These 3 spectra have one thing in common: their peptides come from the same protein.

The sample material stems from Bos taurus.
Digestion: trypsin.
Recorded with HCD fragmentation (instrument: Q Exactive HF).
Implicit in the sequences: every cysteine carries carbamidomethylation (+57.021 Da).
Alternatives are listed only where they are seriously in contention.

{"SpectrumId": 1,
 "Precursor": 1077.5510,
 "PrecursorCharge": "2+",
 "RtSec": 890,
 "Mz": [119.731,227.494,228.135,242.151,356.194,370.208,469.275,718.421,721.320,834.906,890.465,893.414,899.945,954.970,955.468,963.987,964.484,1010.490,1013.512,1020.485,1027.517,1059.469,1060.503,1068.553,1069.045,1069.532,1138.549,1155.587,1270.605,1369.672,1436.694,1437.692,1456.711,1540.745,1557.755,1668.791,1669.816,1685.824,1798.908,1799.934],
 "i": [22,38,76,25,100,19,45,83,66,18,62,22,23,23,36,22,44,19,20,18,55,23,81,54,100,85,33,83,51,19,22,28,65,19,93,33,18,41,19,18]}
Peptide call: VQQLQTSVDQHGDSLRNTK
P(correct): 0.99
Fragment ions:
718.42 y6
890.47 y8
1027.52 y9
1155.59 y10
1270.61 y11
1369.67 y12
1456.71 y13
1557.76 y14
1685.82 y15
1798.91 y16
899.95 y16²⁺
963.99 y17²⁺
228.14 b2
356.19 b3
469.28 b4
1436.69 b13
1010.49 y9-NH3
1138.55 y10-NH3
1540.75 y14-NH3
1668.79 y15-NH3
834.91 y15-NH3²⁺
954.97 y17-H2O²⁺
955.47 y17-NH3²⁺
1068.55 precursor-H2O²⁺
1069.05 precursor-NH3²⁺
242.15 internal-QL
370.21 internal-QQL
964.48 y17²⁺ 13C
1437.69 b13 13C

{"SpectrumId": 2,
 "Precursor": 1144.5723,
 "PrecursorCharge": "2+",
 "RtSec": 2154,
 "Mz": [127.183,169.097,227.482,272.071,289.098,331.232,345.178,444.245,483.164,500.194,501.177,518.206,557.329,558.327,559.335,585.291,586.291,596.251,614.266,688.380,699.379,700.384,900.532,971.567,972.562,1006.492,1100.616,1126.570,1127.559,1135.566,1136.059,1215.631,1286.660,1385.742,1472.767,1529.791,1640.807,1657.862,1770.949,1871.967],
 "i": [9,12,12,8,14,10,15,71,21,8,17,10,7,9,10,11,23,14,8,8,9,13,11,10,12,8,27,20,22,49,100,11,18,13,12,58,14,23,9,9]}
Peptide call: QCQTLQGSVADAEQRGEVALK
P(correct): 0.99
Fragment ions:
331.23 y3
559.34 y5
900.53 y8
1100.62 y10
1215.63 y11
1286.66 y12
1385.74 y13
1472.77 y14
1529.79 y15
1657.86 y16
1770.95 y17
1871.97 y18
289.10 b2
518.21 b4
1640.81 y16-NH3
272.07 b2-NH3
500.19 b4-H2O
501.18 b4-NH3
614.27 b5-NH3
1135.57 precursor-H2O²⁺
1136.06 precursor-NH3²⁺

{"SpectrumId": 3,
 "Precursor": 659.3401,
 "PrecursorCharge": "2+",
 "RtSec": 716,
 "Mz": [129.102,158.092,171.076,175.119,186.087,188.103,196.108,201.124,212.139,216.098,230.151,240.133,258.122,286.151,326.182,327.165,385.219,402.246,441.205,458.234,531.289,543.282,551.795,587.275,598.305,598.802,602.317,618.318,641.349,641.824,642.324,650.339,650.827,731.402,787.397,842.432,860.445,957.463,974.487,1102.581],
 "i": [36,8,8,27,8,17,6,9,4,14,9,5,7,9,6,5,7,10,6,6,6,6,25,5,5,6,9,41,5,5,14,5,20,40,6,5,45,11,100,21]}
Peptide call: NTKNEISELNR
P(correct): 0.99
Fragment ions:
175.12 y1
402.25 y3
531.29 y4
618.32 y5
731.40 y6
860.45 y7
974.49 y8
1102.58 y9
551.80 y9²⁺
602.32 y10²⁺
216.10 b2
458.23 b4
587.28 b5
787.40 b7
158.09 y1-NH3
385.22 y3-NH3
842.43 y7-H2O
957.46 y8-NH3
543.28 y9-NH3²⁺
326.18 b3-H2O
327.17 b3-NH3
441.21 b4-NH3
188.10 a2
650.34 precursor-H2O²⁺
650.83 precursor-NH3²⁺
201.12 internal-IS
212.14 internal-TK-H2O
230.15 internal-TK

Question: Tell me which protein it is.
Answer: KRT4 protein (KRT4, A4IFP2).

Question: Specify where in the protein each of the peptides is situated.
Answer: VQQLQTSVDQHGDSLRNTK (344-362), NTKNEISELNR (360-370), QCQTLQGSVADAEQRGEVALK (385-405).

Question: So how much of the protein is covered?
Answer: Coverage = 48/549 residues = 9%.